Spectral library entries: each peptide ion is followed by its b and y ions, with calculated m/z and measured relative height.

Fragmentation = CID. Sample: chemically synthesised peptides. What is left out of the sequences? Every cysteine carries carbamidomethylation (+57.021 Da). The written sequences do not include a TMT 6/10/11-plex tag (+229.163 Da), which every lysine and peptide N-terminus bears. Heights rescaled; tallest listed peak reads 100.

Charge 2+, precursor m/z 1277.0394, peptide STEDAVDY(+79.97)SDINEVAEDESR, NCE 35
  (391.194,9%) = y3+
  (418.250,2%) = b2+
  (506.221,9%) = y4+
  (547.292,15%) = b3+
  (635.263,5%) = y5+
  (638.786,4%) = y11++
  (662.319,87%) = b4+
  (706.300,25%) = y6+
  (733.357,24%) = b5+
  (805.369,25%) = y7+
  (832.425,29%) = b6+
  (861.331,7%) = y14++
  (910.865,8%) = y15++
  (934.411,20%) = y8+
  (946.383,17%) = y16++
  (947.452,91%) = b7+
  (1003.897,9%) = y17++
  (1048.454,39%) = y9+
  (1068.418,6%) = y18++
  (1118.942,17%) = y19++
  (1161.538,100%) = y10+
  (1190.482,26%) = b8+
  (1363.597,15%) = y12+
  (1392.541,61%) = b10+
  (1505.625,17%) = b11+
  (1606.627,59%) = y13+
  (1619.668,13%) = b12+
  (1721.654,18%) = y14+
  (1748.710,11%) = b13+
  (1820.722,12%) = y15+
  (1847.779,20%) = b14+
  (1891.759,58%) = y16+
  (1918.816,4%) = b15+

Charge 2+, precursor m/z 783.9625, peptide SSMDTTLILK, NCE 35
  (317.202,6%) = b1+
  (376.276,34%) = y1+
  (404.234,8%) = b2+
  (408.791,2%) = y5++
  (489.360,46%) = y2+
  (516.829,2%) = y7++
  (535.275,8%) = b3+
  (602.444,27%) = y3+
  (650.302,100%) = b4+
  (715.528,15%) = y4+
  (751.349,13%) = b5+
  (816.576,13%) = y5+
  (852.397,17%) = b6+
  (917.623,79%) = y6+
  (965.481,33%) = b7+
  (1032.650,14%) = y7+
  (1078.565,43%) = b8+
  (1163.691,7%) = y8+
  (1191.649,23%) = b9+
  (1250.723,11%) = y9+

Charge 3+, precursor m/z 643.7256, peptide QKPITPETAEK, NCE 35
  (188.642,1%) = y1++
  (288.681,3%) = y3++
  (339.205,2%) = y4++
  (358.229,25%) = b1+
  (376.276,38%) = y1+
  (406.773,4%) = b3++
  (452.253,9%) = y6++
  (463.315,29%) = b4++
  (502.777,7%) = y7++
  (505.318,23%) = y2+
  (513.839,100%) = b5++
  (559.319,3%) = y8++
  (562.366,13%) = b6++
  (576.355,20%) = y3+
  (607.845,43%) = y9++
  (626.887,60%) = b7++
  (677.403,52%) = y4+
  (712.929,16%) = b9++
  (715.487,7%) = b2+
  (777.451,15%) = b10++
  (786.474,19%) = y10++
  (806.446,11%) = y5+
  (812.539,3%) = b3+
  (903.498,60%) = y6+
  (925.624,5%) = b4+
  (1004.546,13%) = y7+
  (1026.671,22%) = b5+
  (1117.630,1%) = y8+
  (1214.683,12%) = y9+
  (1553.894,2%) = b10+

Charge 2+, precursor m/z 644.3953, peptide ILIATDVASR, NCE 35
  (333.188,2%) = y3+
  (343.254,26%) = b1+
  (432.257,98%) = y4+
  (456.338,28%) = b2+
  (547.283,3%) = y5+
  (569.422,31%) = b3+
  (719.368,23%) = y7+
  (741.507,5%) = b5+
  (832.452,29%) = y8+
  (856.534,100%) = b6+
  (945.536,56%) = y9+
  (955.603,12%) = b7+
  (1026.640,9%) = b8+
  (1113.672,6%) = b9+

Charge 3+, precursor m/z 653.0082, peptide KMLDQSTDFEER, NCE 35
  (294.218,3%) = b1++
  (304.162,24%) = y2+
  (359.738,6%) = b2++
  (416.280,11%) = b3++
  (433.204,2%) = y3+
  (473.793,75%) = b4++
  (537.823,9%) = b5++
  (580.273,37%) = y4+
  (581.339,19%) = b6++
  (587.428,3%) = b1+
  (620.278,14%) = y10++
  (631.863,18%) = b7++
  (689.376,100%) = b8++
  (695.299,4%) = y5+
  (718.469,2%) = b2+
  (762.910,17%) = b9++
  (796.347,4%) = y6+
  (827.432,78%) = b10++
  (883.379,7%) = y7+
  (891.953,29%) = b11++
  (946.580,5%) = b4+
  (1011.438,18%) = y8+
  (1074.638,1%) = b5+
  (1126.465,5%) = y9+
  (1370.589,1%) = y11+

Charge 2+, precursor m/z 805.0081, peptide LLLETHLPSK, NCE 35
  (343.254,8%) = b1+
  (376.276,18%) = y1+
  (405.755,2%) = y5++
  (456.338,12%) = b2+
  (463.308,3%) = y2+
  (560.361,100%) = y3+
  (569.422,11%) = b3+
  (573.858,1%) = b8++
  (577.343,1%) = y8++
  (617.374,1%) = b9++
  (633.885,4%) = y9++
  (673.445,25%) = y4+
  (698.465,25%) = b4+
  (799.513,4%) = b5+
  (810.503,4%) = y5+
  (911.551,17%) = y6+
  (936.572,27%) = b6+
  (1040.594,11%) = y7+
  (1049.656,52%) = b7+
  (1146.708,2%) = b8+
  (1153.678,7%) = y8+
  (1233.740,3%) = b9+
  (1266.762,8%) = y9+

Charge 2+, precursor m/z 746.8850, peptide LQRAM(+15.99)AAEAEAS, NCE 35
  (343.254,3%) = b1+
  (377.167,1%) = y4+
  (458.765,2%) = b6++
  (471.313,3%) = b2+
  (494.284,2%) = b7++
  (558.805,28%) = b8++
  (594.324,13%) = b9++
  (627.414,84%) = b3+
  (648.284,4%) = y7+
  (658.845,100%) = b10++
  (694.364,82%) = b11++
  (698.451,4%) = b4+
  (845.486,2%) = b5+
  (916.524,2%) = b6+
  (987.561,3%) = b7+
  (1116.603,3%) = b8+
  (1150.516,2%) = y11+
  (1187.640,3%) = b9+
  (1316.683,2%) = b10+

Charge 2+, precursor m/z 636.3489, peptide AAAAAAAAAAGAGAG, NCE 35
  (301.207,11%) = b1+
  (545.268,100%) = y8+
  (585.356,56%) = b5+
  (687.342,22%) = y10+
  (798.467,11%) = b8+
  (869.504,11%) = b9+
  (940.541,11%) = b10+

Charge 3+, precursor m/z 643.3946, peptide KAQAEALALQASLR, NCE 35
  (288.203,1%) = y2+
  (294.218,4%) = b1++
  (329.736,9%) = b2++
  (375.235,2%) = y3+
  (379.730,16%) = y7++
  (393.766,26%) = b3++
  (429.284,17%) = b4++
  (446.272,9%) = y4+
  (471.790,1%) = y9++
  (493.805,49%) = b5++
  (529.324,55%) = b6++
  (571.830,7%) = y11++
  (574.331,16%) = y5+
  (585.866,48%) = b7++
  (587.428,5%) = b1+
  (621.385,100%) = b8++
  (658.465,2%) = b2+
  (677.927,31%) = b9++
  (687.415,26%) = y6+
  (741.956,27%) = b10++
  (758.452,39%) = y7+
  (777.474,12%) = b11++
  (786.524,3%) = b3+
  (820.990,7%) = b12++
  (857.561,2%) = b4+
  (871.536,22%) = y8+
  (877.532,11%) = b13++
  (942.573,20%) = y9+
  (986.604,3%) = b5+
  (1057.641,3%) = b6+
  (1071.616,9%) = y10+
  (1142.653,10%) = y11+
  (1170.725,2%) = b7+
  (1241.762,3%) = b8+
  (1270.711,2%) = y12+
  (1341.749,3%) = y13+
  (1354.846,2%) = b9+

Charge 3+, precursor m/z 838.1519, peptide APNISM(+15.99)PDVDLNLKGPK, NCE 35
  (301.207,27%) = b1+
  (376.276,21%) = y1+
  (398.260,4%) = b2+
  (444.308,12%) = y4++
  (473.328,31%) = y2+
  (500.850,13%) = y5++
  (512.303,6%) = b3+
  (530.350,33%) = y3+
  (557.871,17%) = y6++
  (614.413,100%) = y7++
  (625.387,15%) = b4+
  (671.927,6%) = y8++
  (712.419,15%) = b5+
  (721.461,58%) = y9++
  (778.974,10%) = y10++
  (827.501,25%) = y11++
  (859.455,13%) = b6+
  (887.608,19%) = y4+
  (901.018,6%) = y12++
  (944.534,17%) = y13++
  (992.053,35%) = b14++
  (1000.692,10%) = y5+
  (1020.564,10%) = b15++
  (1058.098,2%) = y15++
  (1069.090,4%) = b16++
  (1071.534,15%) = b8+
  (1106.624,69%) = y16++
  (1114.735,8%) = y6+
  (1170.603,12%) = b9+
  (1227.819,4%) = y7+
  (1285.630,19%) = b10+
  (1342.846,6%) = y8+
  (1653.994,4%) = y11+

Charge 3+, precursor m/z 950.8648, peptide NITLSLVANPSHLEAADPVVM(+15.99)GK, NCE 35
  (376.276,9%) = y1+
  (433.297,6%) = y2+
  (438.265,1%) = y6++
  (457.297,3%) = b2+
  (558.345,1%) = b3+
  (580.333,6%) = y3+
  (631.337,1%) = y10++
  (671.429,4%) = b4+
  (679.401,9%) = y4+
  (738.922,19%) = b12++
  (756.408,6%) = y12++
  (758.461,4%) = b5+
  (778.469,3%) = y5+
  (795.464,25%) = b13++
  (799.924,3%) = y13++
  (848.451,18%) = y14++
  (859.986,31%) = b14++
  (871.545,10%) = b6+
  (875.522,46%) = y6+
  (895.504,42%) = b15++
  (905.472,4%) = y15++
  (931.023,25%) = b16++
  (970.613,12%) = b7+
  (988.536,100%) = b17++
  (990.549,18%) = y7+
  (1037.062,6%) = b18++
  (1041.651,9%) = b8+
  (1061.586,15%) = y8+
  (1086.597,12%) = b19++
  (1132.623,9%) = y9+
  (1136.131,7%) = b20++
  (1147.125,1%) = y20++
  (1155.693,15%) = b9+
  (1197.649,7%) = y21++
  (1209.649,12%) = b21++
  (1238.159,3%) = b22++
  (1252.746,3%) = b10+
  (1254.191,3%) = y22++
  (1261.666,9%) = y10+
  (1339.778,12%) = b11+
  (1374.750,6%) = y11+